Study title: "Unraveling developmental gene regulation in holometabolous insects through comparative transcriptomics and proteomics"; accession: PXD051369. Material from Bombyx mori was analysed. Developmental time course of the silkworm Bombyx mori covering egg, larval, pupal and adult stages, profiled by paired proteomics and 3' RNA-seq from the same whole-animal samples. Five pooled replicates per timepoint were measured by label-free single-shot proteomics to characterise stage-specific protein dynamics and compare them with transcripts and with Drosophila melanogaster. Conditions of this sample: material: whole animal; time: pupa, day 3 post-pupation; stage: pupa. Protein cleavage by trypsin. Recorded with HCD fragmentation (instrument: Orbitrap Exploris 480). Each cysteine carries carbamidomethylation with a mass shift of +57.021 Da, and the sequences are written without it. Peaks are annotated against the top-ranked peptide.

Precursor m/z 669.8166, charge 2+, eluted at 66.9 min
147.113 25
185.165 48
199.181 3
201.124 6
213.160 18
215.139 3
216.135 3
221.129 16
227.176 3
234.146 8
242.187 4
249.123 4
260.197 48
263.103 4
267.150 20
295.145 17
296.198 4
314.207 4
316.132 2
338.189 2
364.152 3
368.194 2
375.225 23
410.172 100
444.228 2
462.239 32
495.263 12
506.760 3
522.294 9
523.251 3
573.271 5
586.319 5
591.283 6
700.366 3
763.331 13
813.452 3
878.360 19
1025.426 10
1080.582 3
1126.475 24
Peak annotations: y1 +K 147.11 | y2 +S 234.15 | y4 +PM 462.24 | y5 +E 591.28 | y7 +GD 763.33 | y8 +D 878.36 | y9 +F 1025.43 | y10 +T 1126.48 | b2 +VI 213.16 | b3 +T 314.21 | y2-H2O 216.14 | y4-H2O 444.23 | y5-H2O 573.27 | b3-H2O 296.20 | a2 185.17 | int(IT) 215.14 | int(TF-CO) 221.13 | int(TF) 249.12 | int(FD) 263.10 | int(PMS) 316.13 | int(TFD) 364.15
Interpretation: VITFDGDEPMSK
Confidence: firm
Calculated mass: 1337.6173 Da
Precursor error: +1.0 ppm
Matched intensity: 48%
Bond coverage: 8 of 11
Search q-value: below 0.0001
Source protein: Luciferin 4-monooxygenase (A0A8R2M247)
Neutral mass: 1337.619 Da
Stretches of unproven order: V1-I2, G6-D7, P9-M10